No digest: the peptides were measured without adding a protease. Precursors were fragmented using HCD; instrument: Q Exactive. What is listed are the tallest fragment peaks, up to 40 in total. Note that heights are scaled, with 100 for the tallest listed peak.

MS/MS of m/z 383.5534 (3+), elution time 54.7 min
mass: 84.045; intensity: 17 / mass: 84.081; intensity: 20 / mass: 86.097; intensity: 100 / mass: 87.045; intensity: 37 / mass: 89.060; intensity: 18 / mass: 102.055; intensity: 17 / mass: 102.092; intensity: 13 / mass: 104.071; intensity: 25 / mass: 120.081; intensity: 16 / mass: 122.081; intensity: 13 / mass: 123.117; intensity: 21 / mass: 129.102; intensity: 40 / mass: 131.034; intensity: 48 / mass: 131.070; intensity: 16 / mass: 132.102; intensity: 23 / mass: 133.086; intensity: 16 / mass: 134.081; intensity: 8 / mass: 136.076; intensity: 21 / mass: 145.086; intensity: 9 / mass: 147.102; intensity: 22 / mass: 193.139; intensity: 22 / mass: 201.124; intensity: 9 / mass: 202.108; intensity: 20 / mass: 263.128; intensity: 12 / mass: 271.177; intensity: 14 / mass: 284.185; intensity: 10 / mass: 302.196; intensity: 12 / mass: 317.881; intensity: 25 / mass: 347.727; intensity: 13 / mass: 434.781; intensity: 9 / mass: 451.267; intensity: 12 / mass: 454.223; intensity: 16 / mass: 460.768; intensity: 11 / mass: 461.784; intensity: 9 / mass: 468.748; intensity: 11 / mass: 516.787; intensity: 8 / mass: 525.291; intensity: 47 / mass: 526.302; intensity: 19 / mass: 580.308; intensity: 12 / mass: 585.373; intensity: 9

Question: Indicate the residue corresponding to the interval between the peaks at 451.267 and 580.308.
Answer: For a gap of 129.041, the match is glutamate (E), with residue mass 129.043.

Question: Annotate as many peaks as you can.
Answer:
y(1) +L: 132.102
y(3) +YR: 451.267
y(4) +E: 580.308
y(7)++ +RAI: 460.768
y(8)++ +E: 525.291
y(2)-NH3: 271.177
a(2): 201.124
imm(E-H2O): 84.045
imm(L/I): 86.097
imm(E): 102.055
imm(Y): 136.076

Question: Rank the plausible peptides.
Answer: VERAIEYRL, 99%

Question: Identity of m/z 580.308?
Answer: The ion y(4) gives the peak at m/z 580.308; it corresponds to the last 4 residues (EYRL), charge 1+.

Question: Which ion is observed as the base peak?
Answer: The peak at m/z 86.097 is the ion imm(L/I), which here means the immonium ion of leucine or isoleucine.

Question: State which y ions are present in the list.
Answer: y1, y3, y4, y7 and y8.

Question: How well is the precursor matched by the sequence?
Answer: With a calculated m/z of 383.5523, the error comes to +3.0 ppm.